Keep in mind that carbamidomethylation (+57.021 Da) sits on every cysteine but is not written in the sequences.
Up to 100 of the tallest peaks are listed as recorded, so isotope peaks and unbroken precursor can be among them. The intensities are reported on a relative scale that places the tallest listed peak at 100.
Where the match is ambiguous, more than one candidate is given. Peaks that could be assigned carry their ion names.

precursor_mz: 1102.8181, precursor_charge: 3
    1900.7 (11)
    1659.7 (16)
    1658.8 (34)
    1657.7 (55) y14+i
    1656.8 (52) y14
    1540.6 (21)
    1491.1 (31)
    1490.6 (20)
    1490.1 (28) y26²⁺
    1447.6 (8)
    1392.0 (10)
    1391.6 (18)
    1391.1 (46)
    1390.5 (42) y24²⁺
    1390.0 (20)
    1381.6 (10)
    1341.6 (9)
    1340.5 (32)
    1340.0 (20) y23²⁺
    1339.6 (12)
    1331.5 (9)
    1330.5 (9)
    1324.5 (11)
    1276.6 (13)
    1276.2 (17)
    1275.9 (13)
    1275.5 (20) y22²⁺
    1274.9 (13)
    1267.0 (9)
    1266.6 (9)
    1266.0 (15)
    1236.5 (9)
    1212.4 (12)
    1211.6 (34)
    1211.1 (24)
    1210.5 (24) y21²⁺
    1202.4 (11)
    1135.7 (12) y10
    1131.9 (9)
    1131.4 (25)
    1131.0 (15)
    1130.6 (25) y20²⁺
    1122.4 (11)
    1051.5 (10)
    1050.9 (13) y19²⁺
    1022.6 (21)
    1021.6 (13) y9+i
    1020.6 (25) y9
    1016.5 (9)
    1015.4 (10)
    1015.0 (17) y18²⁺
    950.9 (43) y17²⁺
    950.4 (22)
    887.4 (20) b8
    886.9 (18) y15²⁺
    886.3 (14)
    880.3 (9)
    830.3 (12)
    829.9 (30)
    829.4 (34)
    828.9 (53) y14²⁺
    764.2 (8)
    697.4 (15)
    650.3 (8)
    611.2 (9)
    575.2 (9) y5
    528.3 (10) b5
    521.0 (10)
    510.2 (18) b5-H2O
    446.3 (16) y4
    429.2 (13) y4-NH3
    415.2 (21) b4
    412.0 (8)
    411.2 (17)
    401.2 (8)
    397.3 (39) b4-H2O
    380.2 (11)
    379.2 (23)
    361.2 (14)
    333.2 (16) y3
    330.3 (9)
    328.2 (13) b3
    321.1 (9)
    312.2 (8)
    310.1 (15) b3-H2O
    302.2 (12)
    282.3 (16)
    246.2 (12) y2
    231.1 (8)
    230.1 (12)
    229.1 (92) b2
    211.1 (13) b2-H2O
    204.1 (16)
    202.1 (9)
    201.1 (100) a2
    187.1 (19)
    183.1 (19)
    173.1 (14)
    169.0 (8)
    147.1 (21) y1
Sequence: EVVSLTEECCAEGADPTCYDTRTSELSVK
Probability: 99%
Other contenders: n/a
Mods: only the fixed ones
Formula: C134H216N36O55S3
Matched intensity: 46%
Cleavages seen: 20 of 28
Source protein: Vitamin D-binding protein (Gc, P21614)
Taxon: Mus musculus
Order not fixed by the main ion series: E1-V2, G13-A14, P16-Y19, T21-S24

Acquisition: The material is from Mus musculus. The peptides come from proteins digested with trypsin. Fragment tolerance: 0.5 m/z.